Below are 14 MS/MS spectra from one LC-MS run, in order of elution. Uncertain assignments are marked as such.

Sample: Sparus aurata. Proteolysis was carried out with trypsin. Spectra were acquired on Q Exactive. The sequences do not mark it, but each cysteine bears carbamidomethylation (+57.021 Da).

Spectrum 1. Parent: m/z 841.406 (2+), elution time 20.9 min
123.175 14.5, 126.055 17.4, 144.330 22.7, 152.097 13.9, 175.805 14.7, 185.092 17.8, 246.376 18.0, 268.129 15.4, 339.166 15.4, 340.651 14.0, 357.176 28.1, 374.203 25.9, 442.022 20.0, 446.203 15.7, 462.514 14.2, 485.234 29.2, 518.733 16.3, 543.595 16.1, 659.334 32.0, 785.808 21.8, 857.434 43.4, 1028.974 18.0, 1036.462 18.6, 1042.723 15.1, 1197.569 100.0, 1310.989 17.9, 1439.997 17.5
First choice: SPTAQPENPTPAAGSEK
Probability correct: 90%
Chemical formula: C70H112N20O28
Calculated mass: 1680.7955 Da
Explained intensity: 46%
Annotation: 185.092 [b2], 268.129 [b3-H2O], 339.166 [b4-H2O], 357.176 [b4], 485.234 [b5], 659.334 [y7], 857.434 [y9], 1197.569 [y12]

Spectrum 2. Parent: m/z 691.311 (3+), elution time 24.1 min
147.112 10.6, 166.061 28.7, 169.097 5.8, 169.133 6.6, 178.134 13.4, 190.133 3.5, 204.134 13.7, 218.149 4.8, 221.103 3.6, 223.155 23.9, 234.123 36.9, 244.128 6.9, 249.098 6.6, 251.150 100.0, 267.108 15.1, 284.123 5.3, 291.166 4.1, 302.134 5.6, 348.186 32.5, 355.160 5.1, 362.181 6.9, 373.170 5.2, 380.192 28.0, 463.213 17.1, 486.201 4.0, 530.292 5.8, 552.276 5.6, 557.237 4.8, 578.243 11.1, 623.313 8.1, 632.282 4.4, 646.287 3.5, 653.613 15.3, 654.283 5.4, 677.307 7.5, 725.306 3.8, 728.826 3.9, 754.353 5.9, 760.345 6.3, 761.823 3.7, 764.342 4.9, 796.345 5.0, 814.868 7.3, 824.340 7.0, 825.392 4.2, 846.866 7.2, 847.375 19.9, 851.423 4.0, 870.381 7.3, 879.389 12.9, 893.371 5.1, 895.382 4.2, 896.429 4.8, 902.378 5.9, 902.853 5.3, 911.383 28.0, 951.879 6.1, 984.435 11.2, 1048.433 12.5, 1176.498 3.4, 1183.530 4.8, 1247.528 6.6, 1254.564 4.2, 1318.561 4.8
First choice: LHETAAMAAQHSM[Oxidation]VDDGSGK
Probability correct: 99%
Chemical formula: C83H134N26O32S2
Calculated mass: 2070.9099 Da
Explained intensity: 73%
Annotation: 147.112 [y1], 204.134 [y2], 223.155 [a2], 244.128 [int(TAA)], 249.098 [int(HE-H2O)], 251.150 [b2], 267.108 [int(HE)], 284.123 [int(ETA-H2O)], 291.166 [y3], 302.134 [int(ETA)], 348.186 [y4], 362.181 [b3-H2O], 373.170 [int(ETAA)], 380.192 [b3], 463.213 [y5], 552.276 [b5], 578.243 [y6], 623.313 [b6], 653.613 [y19^3+], 677.307 [y7], 725.306 [y14^2+], 754.353 [b7], 760.345 [y8-CH4SO], 764.342 [y16-CH4SO^2+], 796.345 [y16^2+], 814.868 [y17-CH4SO^2+], 824.340 [y8], 825.392 [b8], 846.866 [y17^2+], 847.375 [y9-CH4SO], 893.371 [y9-H2O], 896.429 [b9], 902.378 [y18-H2O^2+], 911.383 [y9], 984.435 [y10-CH4SO], 1048.433 [y10], 1176.498 [y11], 1183.530 [y12-CH4SO], 1247.528 [y12], 1254.564 [y13-CH4SO], 1318.561 [y13]

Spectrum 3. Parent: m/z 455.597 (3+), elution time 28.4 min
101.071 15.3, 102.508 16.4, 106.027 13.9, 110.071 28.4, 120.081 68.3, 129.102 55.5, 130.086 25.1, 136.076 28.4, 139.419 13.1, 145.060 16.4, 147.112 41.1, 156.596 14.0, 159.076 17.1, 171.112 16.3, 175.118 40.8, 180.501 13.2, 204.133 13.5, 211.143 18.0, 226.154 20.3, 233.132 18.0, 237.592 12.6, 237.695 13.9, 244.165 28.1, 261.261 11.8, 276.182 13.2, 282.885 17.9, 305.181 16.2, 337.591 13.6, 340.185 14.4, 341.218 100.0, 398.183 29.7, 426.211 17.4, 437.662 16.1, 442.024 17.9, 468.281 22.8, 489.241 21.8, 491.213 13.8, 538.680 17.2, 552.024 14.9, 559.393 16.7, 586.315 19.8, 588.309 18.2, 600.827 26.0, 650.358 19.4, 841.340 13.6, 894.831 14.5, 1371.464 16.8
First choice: KPLEPTASSLPPK
Probability correct: 90%
Chemical formula: C62H105N15O19
Calculated mass: 1363.7711 Da
Explained intensity: 31%
Annotation: 129.102 [y1-H2O], 130.086 [y1-NH3], 147.112 [y1], 171.112 [y3^2+], 226.154 [b2], 244.165 [y2], 340.185 [int(PLE)], 341.218 [y3], 468.281 [b4]

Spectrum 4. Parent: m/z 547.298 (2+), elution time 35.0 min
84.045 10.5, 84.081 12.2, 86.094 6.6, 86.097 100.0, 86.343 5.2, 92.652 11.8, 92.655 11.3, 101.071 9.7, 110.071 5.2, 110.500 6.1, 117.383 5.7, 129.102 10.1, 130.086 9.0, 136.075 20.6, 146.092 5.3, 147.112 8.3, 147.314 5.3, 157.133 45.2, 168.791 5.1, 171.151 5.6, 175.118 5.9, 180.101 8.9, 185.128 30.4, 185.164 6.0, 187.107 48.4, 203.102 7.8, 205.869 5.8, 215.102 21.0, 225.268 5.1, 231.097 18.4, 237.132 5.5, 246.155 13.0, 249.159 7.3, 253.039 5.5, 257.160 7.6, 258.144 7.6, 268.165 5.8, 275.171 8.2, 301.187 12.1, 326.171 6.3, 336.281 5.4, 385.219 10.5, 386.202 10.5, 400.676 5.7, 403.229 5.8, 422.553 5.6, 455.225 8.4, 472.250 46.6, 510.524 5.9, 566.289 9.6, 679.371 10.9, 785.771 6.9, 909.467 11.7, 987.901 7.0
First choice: LATELYQQK
Probability correct: 99%
Chemical formula: C49H80N12O16
Calculated mass: 1092.5815 Da
Explained intensity: 54%
Annotation: 84.045 [E-H2O immonium], 84.081 [K-NH3 immonium], 86.097 [L/I immonium], 101.071 [Q immonium], 129.102 [y1-H2O], 130.086 [y1-NH3], 136.075 [Y immonium], 147.112 [y1], 157.133 [a2], 185.128 [b2], 203.102 [int(TE-CO)], 231.097 [int(TE)], 257.160 [y2-H2O], 258.144 [y2-NH3], 268.165 [b3-H2O], 275.171 [y2], 385.219 [y3-H2O], 386.202 [y3-NH3], 403.229 [y3], 566.289 [y4], 679.371 [y5], 909.467 [y7]

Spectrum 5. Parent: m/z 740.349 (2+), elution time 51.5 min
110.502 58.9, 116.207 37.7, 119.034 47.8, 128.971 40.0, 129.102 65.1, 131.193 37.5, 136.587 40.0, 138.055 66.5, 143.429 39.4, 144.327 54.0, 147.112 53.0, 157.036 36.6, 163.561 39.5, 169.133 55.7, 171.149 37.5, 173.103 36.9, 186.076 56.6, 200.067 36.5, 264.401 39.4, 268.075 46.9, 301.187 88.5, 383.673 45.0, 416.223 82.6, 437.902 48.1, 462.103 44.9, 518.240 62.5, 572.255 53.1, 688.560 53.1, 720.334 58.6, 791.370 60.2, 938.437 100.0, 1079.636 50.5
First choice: ANENLFATTGCPGK
Probability correct: 90%
Chemical formula: C62H98N18O22S
Calculated mass: 1478.6824 Da
Explained intensity: 29%
Annotation: 129.102 [y1-H2O], 147.112 [y1], 301.187 [y3], 518.240 [y5], 720.334 [y7], 791.370 [y8], 938.437 [y9]

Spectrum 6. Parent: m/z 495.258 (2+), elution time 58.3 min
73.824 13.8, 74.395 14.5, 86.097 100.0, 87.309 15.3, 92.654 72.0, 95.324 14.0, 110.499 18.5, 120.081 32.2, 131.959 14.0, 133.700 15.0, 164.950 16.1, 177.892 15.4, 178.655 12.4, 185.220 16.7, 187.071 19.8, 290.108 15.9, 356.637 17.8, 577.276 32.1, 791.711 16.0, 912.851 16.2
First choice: GELLECIR
Probability correct: 90%
Chemical formula: C41H72N12O14S
Calculated mass: 988.5012 Da
Explained intensity: 31%
Annotation: 86.097 [L/I immonium], 187.071 [b2], 577.276 [y4]

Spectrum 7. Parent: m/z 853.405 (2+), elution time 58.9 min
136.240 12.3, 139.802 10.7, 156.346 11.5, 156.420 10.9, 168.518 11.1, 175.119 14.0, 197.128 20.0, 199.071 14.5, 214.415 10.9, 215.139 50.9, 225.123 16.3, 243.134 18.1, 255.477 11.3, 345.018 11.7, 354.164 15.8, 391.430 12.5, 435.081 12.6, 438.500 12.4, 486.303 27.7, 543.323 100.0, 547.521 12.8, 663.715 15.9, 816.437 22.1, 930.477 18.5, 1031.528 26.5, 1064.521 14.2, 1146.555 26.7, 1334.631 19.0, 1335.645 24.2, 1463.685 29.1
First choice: EIESTDTNCIGPTLR
Probability correct: 99%
Chemical formula: C69H116N20O28S
Calculated mass: 1704.7989 Da
Explained intensity: 67%
Annotation: 175.119 [y1], 215.139 [a2], 225.123 [b2-H2O], 243.134 [b2], 354.164 [b3-H2O], 486.303 [y4], 543.323 [y5], 816.437 [y7], 930.477 [y8], 1031.528 [y9], 1146.555 [y10], 1334.631 [y12], 1335.645 [y12 13C], 1463.685 [y13]

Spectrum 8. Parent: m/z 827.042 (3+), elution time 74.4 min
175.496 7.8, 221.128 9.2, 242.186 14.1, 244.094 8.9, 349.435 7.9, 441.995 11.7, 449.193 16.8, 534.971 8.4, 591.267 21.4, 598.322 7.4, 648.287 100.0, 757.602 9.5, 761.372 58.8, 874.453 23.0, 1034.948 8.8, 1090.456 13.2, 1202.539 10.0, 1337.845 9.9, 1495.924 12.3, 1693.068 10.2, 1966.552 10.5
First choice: LKPDGSSCEDINECLLGAANCR
Probability correct: 90%
Chemical formula: C98H163N31O38S3
Calculated mass: 2478.0937 Da
Explained intensity: 69%
Annotation: 242.186 [b2], 244.094 [int(NE)], 449.193 [y3], 591.267 [y5], 598.322 [b6], 648.287 [y6], 761.372 [y7], 874.453 [y8], 1202.539 [b11]

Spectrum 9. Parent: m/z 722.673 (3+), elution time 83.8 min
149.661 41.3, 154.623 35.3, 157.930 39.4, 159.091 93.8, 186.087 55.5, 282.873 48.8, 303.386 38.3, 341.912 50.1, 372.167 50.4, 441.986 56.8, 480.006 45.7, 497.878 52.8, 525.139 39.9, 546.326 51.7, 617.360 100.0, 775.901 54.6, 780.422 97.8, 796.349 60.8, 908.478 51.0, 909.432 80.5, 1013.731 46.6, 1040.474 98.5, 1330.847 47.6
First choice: NAWADNANACAVQYAGTGALK
Probability correct: 90%
Chemical formula: C92H140N28O31S
Calculated mass: 2164.9960 Da
Explained intensity: 37%
Annotation: 159.091 [W immonium], 186.087 [b2], 372.167 [b3], 546.326 [y6], 617.360 [y7], 780.422 [y8], 908.478 [y9]

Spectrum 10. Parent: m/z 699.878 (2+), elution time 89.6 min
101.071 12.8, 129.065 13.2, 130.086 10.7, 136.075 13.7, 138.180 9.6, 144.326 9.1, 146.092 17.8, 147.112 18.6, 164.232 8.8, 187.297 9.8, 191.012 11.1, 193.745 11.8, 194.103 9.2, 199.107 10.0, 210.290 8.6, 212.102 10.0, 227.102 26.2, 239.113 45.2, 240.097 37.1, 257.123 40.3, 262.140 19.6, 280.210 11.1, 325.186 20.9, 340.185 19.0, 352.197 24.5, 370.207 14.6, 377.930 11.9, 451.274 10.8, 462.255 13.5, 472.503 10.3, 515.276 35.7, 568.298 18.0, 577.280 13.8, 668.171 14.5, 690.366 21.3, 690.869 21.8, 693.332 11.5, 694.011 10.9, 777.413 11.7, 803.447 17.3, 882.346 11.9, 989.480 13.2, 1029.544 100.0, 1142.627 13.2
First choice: QQIPELLDTVDK
Probability correct: 98%
Chemical formula: C61H103N15O22
Calculated mass: 1397.7402 Da
Explained intensity: 66%
Annotation: 101.071 [a1], 130.086 [y1-NH3], 147.112 [y1], 199.107 [int(PE-CO)], 227.102 [int(PE)], 239.113 [b2-H2O], 240.097 [b2-NH3], 257.123 [b2], 262.140 [y2], 340.185 [int(IPE)], 352.197 [b3-H2O], 370.207 [b3], 462.255 [y4], 515.276 [y9^2+], 568.298 [int(PELLD)], 577.280 [y5], 690.366 [y6], 690.869 [precursor-H2O^2+], 803.447 [y7], 1029.544 [y9], 1142.627 [y10]

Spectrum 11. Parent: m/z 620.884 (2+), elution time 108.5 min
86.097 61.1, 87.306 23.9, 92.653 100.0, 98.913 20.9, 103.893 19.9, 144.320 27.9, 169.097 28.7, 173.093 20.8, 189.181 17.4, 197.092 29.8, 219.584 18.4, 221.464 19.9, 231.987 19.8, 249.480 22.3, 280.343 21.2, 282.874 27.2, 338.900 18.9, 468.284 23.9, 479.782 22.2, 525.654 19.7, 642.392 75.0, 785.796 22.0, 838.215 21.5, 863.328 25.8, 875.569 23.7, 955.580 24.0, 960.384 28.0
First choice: TALLSIPVSALR
Probability correct: 90%
Chemical formula: C56H101N15O16
Calculated mass: 1239.7551 Da
Explained intensity: 26%
Annotation: 86.097 [L/I immonium], 173.093 [b2], 468.284 [b5-H2O], 642.392 [y6], 955.580 [y9]

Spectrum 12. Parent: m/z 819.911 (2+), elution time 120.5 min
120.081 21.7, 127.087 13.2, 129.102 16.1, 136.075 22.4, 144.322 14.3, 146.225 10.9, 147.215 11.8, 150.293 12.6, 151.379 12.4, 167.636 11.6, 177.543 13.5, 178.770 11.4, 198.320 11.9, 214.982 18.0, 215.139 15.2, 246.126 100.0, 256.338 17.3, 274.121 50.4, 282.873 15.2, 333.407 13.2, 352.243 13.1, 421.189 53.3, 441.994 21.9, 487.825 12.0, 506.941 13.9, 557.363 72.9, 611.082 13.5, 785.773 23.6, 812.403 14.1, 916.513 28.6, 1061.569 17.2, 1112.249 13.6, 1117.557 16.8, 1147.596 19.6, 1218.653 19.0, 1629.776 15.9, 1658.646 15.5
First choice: CLFASGSPFDPVTLK
Probability correct: 90%
Chemical formula: C75H115N17O22S
Calculated mass: 1637.8123 Da
Explained intensity: 47%
Annotation: 120.081 [F immonium], 129.102 [y1-H2O], 215.139 [int(TL)], 246.126 [a2], 274.121 [b2], 421.189 [b3], 557.363 [y5], 916.513 [y8], 1147.596 [y11]

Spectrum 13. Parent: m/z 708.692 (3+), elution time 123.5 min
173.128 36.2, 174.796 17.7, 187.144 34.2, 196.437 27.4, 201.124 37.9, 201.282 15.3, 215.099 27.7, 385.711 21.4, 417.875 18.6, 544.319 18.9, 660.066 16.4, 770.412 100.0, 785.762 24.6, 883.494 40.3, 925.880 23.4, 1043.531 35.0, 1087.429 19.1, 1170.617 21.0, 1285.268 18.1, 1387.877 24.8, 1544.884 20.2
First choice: SLSELTYSSLCLPENIAAR
Probability correct: 90%
Chemical formula: C91H150N24O32S
Calculated mass: 2123.0569 Da
Explained intensity: 48%
Annotation: 173.128 [a2], 201.124 [b2], 385.711 [y7^2+], 544.319 [y5], 770.412 [y7], 883.494 [y8], 1043.531 [y9]

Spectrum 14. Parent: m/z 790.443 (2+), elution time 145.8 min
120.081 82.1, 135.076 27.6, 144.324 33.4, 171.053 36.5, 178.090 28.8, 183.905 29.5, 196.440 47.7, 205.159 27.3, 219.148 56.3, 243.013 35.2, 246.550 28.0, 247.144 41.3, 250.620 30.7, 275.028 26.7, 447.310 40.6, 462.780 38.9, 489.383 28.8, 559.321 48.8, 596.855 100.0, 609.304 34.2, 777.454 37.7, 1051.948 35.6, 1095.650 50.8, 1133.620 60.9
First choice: VFSIEQVTAMLLTK
Probability correct: 60%
Annotation: 120.081 [F immonium], 219.148 [a2], 247.144 [b2], 777.454 [y7], 1133.620 [y10]